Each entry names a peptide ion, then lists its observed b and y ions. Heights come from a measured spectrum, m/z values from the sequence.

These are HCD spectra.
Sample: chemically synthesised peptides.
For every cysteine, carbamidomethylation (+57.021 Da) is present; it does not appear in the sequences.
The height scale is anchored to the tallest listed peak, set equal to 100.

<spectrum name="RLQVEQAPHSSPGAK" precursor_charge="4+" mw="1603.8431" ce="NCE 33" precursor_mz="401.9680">
<peak_mz>138.089 147.113 186.616 199.629 218.150 270.192 275.171 342.177 372.224 390.704 398.251 426.222 459.256 490.251 497.319 546.288 554.773 604.307 626.362 683.347 754.421 780.400 851.437 979.496 1108.538</peak_mz>
<i>1 18 1 13 8 74 6 34 35 45 100 8 13 3 31 44 4 3 6 16 1 39 7 1 1</i>
<ion>"y3 2+" "y1" "y4 2+" "b3 2+" "y2" "b2" "y3" "y7 2+" "y4" "y8 2+" "b3" "y9 2+" "y5" "y10 2+" "b4" "y6" "y11 2+" "y12 2+" "b5" "y7" "b6" "y8" "y9" "y10" "y11"</ion>
</spectrum>

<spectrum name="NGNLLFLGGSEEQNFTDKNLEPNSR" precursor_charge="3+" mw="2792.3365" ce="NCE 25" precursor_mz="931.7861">
<peak_mz>172.072 175.119 286.115 399.199 473.247 512.283 587.297 602.289 659.351 660.831 715.373 717.852 772.435 781.882 829.416 846.403 954.440 957.511 982.951 982.971 1011.462 1068.004 1072.538 1141.538 1173.586 1198.080 1254.622 1311.643 1320.654</peak_mz>
<i>9 1 26 34 22 15 2 6 9 1 3 2 6 3 6 4 8 4 22 22 100 60 2 81 3 39 11 1 2</i>
<ion>"b2" "y1" "b3" "b4" "y4" "b5" "y10 2+" "y5" "b6" "y11 2+" "y6" "y12 2+" "b7" "y13 2+" "y7" "y14 2+" "y16 2+" "y8" "y17 2+" "b18 2+" "y18 2+" "y19 2+" "y9" "y20 2+" "y10" "y21 2+" "y22 2+" "y23 2+" "y11"</ion>
</spectrum>

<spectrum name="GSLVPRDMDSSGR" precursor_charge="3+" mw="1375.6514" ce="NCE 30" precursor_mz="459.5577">
<peak_mz>145.061 175.119 258.145 319.172 357.213 406.204 462.204 510.730 521.231 560.264 616.806 652.272 660.322 767.299</peak_mz>
<i>2 2 5 1 1 10 2 100 2 37 23 2 1 3</i>
<ion>"b2" "y1" "b3" "y3" "b4" "y4" "y8 2+" "y9 2+" "y5" "y10 2+" "y11 2+" "y6" "y12 2+" "y7"</ion>
</spectrum>

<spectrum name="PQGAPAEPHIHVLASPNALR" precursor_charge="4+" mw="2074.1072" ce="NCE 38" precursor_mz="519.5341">
<peak_mz>175.119 226.119 283.140 285.672 288.203 329.188 354.177 359.240 379.193 443.214 451.230 473.283 499.756 522.267 568.286 570.336 617.339 617.820 651.310 657.368 674.362 712.910 728.405 841.489 861.476 940.557 998.505 1077.616</peak_mz>
<i>45 55 44 52 11 8 66 20 9 31 5 50 14 14 77 100 7 19 17 47 6 7 65 29 7 15 15 9</i>
<ion>"y1" "b2" "b3" "y5 2+" "y2" "y6 2+" "b4" "y3" "b11 3+" "b9 2+" "b5" "y4" "b10 2+" "b6" "b11 2+" "y5" "y18 3+" "b12 2+" "b7" "y6" "b13 2+" "y13 2+" "y7" "y8" "y16 2+" "y9" "b10" "y10"</ion>
</spectrum>

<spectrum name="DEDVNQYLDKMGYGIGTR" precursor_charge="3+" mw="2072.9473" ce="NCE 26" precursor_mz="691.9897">
<peak_mz>175.119 245.077 276.167 333.188 333.682 360.104 427.713 446.272 459.172 491.761 503.294 549.274 573.215 605.816 610.775 666.357 687.348 701.274 704.806 723.378 751.377 786.338 808.398 854.419 857.933 864.337 915.446 977.421 979.967 982.514 1092.448 1097.541 1210.625 1220.543 1373.688 1408.605</peak_mz>
<i>2 47 1 14 3 66 1 6 13 9 32 15 4 16 2 16 35 7 2 41 17 1 100 14 33 5 94 4 1 8 2 4 3 2 2 2</i>
<ion>"y1" "b2" "y2" "y3" "y6 2+" "b3" "y8 2+" "y4" "b4" "y9 2+" "y5" "y10 2+" "b5" "y11 2+" "b10 2+" "y6" "y12 2+" "b6" "b12 2+" "y7" "y13 2+" "b13 2+" "y14 2+" "y8" "y15 2+" "b7" "y16 2+" "b8" "y17 2+" "y9" "b9" "y10" "y11" "b10" "y12" "b12"</ion>
</spectrum>

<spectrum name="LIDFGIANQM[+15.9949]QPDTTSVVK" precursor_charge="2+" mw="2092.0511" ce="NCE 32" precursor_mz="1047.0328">
<peak_mz>147.113 227.175 246.181 342.202 345.250 432.282 489.271 533.329 546.292 561.279 625.308 634.377 659.376 682.330 717.848 749.404 802.901 844.456 846.457 972.515 974.515 1119.550 1121.551 1247.609 1249.609 1363.652 1434.689 1547.773 1604.795 1866.890</peak_mz>
<i>14 18 21 45 7 21 2 15 44 1 1 26 9 4 2 5 1 4 100 4 15 2 18 2 7 20 28 2 6 1</i>
<ion>"y1" "b2" "y2" "b3" "y3" "y4" "b4" "y5" "b5" "y10 2+" "y11 2+" "y6" "b6" "y12 2+" "y13 2+" "y7" "y15 2+" "b8" "y8" "b9" "y9" "b10" "y10" "b11" "y11" "y12" "y13" "y14" "y15" "y17"</ion>
</spectrum>

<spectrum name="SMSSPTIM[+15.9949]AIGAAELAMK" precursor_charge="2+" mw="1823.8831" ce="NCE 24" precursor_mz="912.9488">
<peak_mz>147.113 219.080 278.153 349.190 393.144 462.274 591.317 662.354 704.328 716.881 733.391 760.397 790.413 803.913 851.364 903.497 922.401 974.534 1121.569 1234.653 1335.701 1432.754</peak_mz>
<i>4 7 5 5 4 4 4 6 4 100 4 12 33 13 4 8 5 14 33 10 4 21</i>
<ion>"y1" "b2" "y2" "y3" "b4" "y4" "y5" "y6" "b7" "y14 2+" "y7" "y15 2+" "y8" "y16 2+" "b8" "y9" "b9" "y10" "y11" "y12" "y13" "y14"</ion>
</spectrum>